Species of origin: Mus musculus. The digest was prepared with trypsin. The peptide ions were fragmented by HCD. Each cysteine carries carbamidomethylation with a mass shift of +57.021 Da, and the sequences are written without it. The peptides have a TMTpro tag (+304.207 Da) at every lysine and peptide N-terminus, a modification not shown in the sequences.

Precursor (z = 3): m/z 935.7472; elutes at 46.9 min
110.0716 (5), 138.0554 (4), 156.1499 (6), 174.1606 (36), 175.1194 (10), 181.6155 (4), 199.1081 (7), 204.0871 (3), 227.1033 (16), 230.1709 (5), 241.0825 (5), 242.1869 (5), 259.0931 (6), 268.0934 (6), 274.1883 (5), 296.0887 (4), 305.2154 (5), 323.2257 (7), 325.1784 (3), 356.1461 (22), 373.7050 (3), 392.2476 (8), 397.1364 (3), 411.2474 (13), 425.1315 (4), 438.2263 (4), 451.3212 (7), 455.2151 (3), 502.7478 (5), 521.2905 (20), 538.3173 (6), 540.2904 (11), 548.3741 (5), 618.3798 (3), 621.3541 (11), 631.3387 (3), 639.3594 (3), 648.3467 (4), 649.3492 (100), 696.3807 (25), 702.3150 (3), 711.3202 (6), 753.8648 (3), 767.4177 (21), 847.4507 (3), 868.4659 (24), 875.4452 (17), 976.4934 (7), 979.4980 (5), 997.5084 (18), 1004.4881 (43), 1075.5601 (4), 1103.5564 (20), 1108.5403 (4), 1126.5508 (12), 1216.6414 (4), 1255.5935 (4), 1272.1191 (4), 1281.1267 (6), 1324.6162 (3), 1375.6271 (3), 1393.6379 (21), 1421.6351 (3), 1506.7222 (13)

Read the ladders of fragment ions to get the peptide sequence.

Precursor m/z = 935.7472, charge = 3+, neutral mass = 2804.220 Da.

y series, reading in from the C-terminus, initial value water plus a proton (19.018):
y1 175.1194: +156.1016 = R
y2 274.1883: +99.0689 = V
y3 411.2474: +137.0591 = H
y4 540.2904: +129.0430 = E
y5 639.3594: +99.0690 = V
y6 696.3807: +57.0213 = G
y7 767.4177: +71.0370 = A
y8 868.4659: +101.0482 = T
y9 997.5084: +129.0425 = E
y10 1126.5508: +129.0424 = E
y11 1255.5935: +129.0427 = E
End of the y ladder to MH+: 1549.63 = a gap of unknown composition

For the b series, read from the N-terminus and start from a proton (1.007):
b1 392.2476: +391.2403 = S with the terminal +304.21
b2 521.2905: +129.0429 = E
b3 649.3492: +128.0587 = Q
b5 875.4452: +226.0960 = a mass that would fit E + P
b6 1004.4881: +129.0429 = E
b7 1103.5564: +99.0683 = V
b8 1216.6414: +113.0850 = L/I

Given the precursor mass, the b ion at 1216.6414 and the y ion at 1255.5935 break bonds that are 334.00 apart: a gap of unknown composition

These steps get as far as SEQ<gap 226.0960>EVL<gap 334.00>EEETAGVEHVR, leaving the gaps open. Mass does not tell L from I, so L stands for either.

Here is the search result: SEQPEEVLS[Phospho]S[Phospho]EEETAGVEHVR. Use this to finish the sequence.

226.0960 = PE (calculated 226.095)
334.00 = S[Phospho]S[Phospho] (calculated 333.997)
Calculated mass 2804.212 Da; observed 2804.220 Da.

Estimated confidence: 0.99
Peaks accounted for: 110.0716 imm(H) | 175.1194 y1 | 199.1081 int. PE-CO | 227.1033 int. PE | 241.0825 int. EE-H2O | 259.0931 int. EE | 274.1883 y2 | 305.2154 cleaved tag | 356.1461 int. PEE | 392.2476 b1 | 411.2474 y3 | 455.2151 int. PEEV | 521.2905 b2 | 540.2904 y4 | 621.3541 a3 | 631.3387 b3-H2O | 639.3594 y5 | 649.3492 b3 | 696.3807 y6 | 767.4177 y7 | 847.4507 a5 | 868.4659 y8 | 875.4452 b5 | 976.4934 a6 | 979.4980 y9-H2O | 997.5084 y9 | 1004.4881 b6 | 1075.5601 a7 | 1103.5564 b7 | 1108.5403 y10-H2O | 1126.5508 y10 | 1216.6414 b8 | 1255.5935 y11 | 1324.6162 y12-H3PO4